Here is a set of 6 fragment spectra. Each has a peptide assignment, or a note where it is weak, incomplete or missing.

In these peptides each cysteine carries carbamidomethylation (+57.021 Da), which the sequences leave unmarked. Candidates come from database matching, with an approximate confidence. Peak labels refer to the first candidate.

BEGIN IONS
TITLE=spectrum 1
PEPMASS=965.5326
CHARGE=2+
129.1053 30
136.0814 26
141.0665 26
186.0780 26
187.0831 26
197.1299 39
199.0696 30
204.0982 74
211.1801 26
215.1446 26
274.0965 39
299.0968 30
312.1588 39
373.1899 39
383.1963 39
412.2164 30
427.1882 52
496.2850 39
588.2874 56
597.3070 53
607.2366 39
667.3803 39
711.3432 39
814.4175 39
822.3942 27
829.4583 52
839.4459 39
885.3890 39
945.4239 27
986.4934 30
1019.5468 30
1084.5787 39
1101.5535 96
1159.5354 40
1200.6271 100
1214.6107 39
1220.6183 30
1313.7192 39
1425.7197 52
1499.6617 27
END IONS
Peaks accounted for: no assignments
Candidate: none found

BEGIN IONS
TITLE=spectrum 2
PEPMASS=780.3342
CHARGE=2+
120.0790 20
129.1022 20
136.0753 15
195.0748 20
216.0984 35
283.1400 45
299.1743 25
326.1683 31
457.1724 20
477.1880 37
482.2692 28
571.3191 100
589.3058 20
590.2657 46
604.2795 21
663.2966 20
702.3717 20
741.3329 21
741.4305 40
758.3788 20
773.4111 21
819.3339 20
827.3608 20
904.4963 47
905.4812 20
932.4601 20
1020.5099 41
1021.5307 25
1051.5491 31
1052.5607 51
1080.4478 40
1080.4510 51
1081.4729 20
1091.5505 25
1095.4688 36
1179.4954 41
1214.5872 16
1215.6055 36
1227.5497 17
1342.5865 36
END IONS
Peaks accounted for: no assignments
Candidate: unassigned

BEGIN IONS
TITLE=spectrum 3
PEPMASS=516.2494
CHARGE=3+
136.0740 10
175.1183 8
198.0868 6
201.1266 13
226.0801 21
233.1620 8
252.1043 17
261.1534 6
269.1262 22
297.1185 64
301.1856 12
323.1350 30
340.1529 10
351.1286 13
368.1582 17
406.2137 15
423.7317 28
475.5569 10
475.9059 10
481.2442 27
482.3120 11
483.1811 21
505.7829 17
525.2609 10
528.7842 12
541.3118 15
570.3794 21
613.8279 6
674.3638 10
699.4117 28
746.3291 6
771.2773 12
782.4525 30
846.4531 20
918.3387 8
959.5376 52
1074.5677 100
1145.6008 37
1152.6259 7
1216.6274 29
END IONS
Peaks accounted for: no assignments
Candidate: not identified

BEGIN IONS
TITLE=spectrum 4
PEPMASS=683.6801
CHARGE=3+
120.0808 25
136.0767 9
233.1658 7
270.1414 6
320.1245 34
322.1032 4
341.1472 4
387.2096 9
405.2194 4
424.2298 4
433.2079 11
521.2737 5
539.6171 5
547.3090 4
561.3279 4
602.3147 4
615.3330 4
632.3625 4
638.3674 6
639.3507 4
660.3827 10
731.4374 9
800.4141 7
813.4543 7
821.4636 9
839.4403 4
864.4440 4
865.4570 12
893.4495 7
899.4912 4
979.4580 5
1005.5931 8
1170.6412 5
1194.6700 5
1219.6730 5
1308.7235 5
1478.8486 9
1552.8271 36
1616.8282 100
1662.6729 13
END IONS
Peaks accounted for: 547.3090 y4, 660.3827 y5 +I, 979.4580 y8 +GM[Oxidation]D, 1616.8282 y14, 865.4570 y15++ +I, 320.1245 b3 +GDF, 433.2079 b4 +I, 1552.8271 y14-CH4SO, 800.4141 y14-NH3++, 839.4403 b8-NH3, 120.0808 F immonium
Candidate: GDFIPGLRVDGM[Oxidation]DILCVR (confidence 80%); other (confidence 20%)

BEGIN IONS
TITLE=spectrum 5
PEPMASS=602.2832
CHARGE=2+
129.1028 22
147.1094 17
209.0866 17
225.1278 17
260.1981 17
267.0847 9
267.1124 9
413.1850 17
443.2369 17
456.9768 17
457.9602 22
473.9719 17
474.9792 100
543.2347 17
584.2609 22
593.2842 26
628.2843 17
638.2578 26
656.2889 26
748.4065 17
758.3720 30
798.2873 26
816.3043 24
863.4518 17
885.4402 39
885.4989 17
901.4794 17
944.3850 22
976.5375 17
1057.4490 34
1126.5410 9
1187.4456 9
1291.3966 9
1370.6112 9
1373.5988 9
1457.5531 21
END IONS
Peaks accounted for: 260.1981 y2 +LK, 748.4065 y6, 443.2369 y7++ +H, 656.2889 b6, 816.3043 b7 +C, 944.3850 b8 +Q, 1057.4490 b9 +L, 129.1028 y1-H2O, 798.2873 b7-H2O, 593.2842 precursor-H2O++
Candidate: CGTHTVCQLK (confidence 90%)
Molecular formula: C48H82N16O16S2
Calculated mass: 1202.5536 Da
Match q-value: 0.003
Residues whose order the peaks leave open: C1-T3, T5-V6

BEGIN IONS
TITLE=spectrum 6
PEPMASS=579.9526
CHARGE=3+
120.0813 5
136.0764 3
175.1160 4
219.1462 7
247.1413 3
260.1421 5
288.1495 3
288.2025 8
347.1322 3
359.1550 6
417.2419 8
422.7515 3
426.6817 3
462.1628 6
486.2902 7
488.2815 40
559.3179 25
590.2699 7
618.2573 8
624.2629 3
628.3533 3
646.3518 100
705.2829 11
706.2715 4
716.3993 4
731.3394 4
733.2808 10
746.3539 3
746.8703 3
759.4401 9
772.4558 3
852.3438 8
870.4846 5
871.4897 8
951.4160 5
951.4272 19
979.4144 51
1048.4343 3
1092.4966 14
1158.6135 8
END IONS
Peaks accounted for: no assignments
Candidate: no reliable match

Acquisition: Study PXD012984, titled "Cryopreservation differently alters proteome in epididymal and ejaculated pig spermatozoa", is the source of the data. The sample under study is from Sus scrofa domesticus. Conditions of this sample: material: spermatozoa. Peptides were produced with trypsin as the protease. Instrument used: TripleTOF 5600.